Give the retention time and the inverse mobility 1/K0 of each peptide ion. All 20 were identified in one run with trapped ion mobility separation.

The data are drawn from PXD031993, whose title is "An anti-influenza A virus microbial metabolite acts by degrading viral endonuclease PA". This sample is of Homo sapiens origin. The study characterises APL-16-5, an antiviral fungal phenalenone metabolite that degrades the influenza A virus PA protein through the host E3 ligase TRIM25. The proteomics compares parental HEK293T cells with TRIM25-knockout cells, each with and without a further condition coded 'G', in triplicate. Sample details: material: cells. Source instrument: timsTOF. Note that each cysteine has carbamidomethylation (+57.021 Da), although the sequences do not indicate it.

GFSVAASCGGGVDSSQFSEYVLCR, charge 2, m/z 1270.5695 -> 1/K0 1.315, RT 64.4 min
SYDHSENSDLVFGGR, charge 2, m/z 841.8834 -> 1/K0 1.068, RT 29.2 min
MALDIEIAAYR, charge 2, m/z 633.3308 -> 1/K0 0.942, RT 62.5 min
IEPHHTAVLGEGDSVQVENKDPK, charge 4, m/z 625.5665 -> 1/K0 0.917, RT 17.2 min
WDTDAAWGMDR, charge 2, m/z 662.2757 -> 1/K0 0.932, RT 46.6 min
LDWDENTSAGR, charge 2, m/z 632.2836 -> 1/K0 0.920, RT 25.3 min
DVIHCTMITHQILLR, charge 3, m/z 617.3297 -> 1/K0 0.904, RT 51.0 min
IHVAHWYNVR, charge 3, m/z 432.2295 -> 1/K0 0.819, RT 22.9 min
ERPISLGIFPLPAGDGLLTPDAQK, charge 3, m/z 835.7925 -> 1/K0 0.944, RT 80.8 min
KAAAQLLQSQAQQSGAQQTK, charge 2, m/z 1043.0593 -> 1/K0 1.208, RT 15.5 min
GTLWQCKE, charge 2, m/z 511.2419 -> 1/K0 0.843, RT 24.2 min
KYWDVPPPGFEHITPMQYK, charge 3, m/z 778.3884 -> 1/K0 1.044, RT 56.1 min
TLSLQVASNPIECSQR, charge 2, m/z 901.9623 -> 1/K0 1.118, RT 48.1 min
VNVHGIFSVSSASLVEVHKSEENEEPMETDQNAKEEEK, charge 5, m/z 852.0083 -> 1/K0 1.105, RT 46.1 min
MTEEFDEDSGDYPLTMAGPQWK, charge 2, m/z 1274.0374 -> 1/K0 1.304, RT 66.2 min
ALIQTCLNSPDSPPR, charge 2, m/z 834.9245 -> 1/K0 1.082, RT 38.7 min
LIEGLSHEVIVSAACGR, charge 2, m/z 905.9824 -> 1/K0 1.169, RT 46.6 min
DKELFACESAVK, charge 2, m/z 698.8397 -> 1/K0 0.992, RT 26.8 min
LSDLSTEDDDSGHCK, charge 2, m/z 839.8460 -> 1/K0 1.089, RT 10.0 min
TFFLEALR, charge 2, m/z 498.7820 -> 1/K0 0.877, RT 65.8 min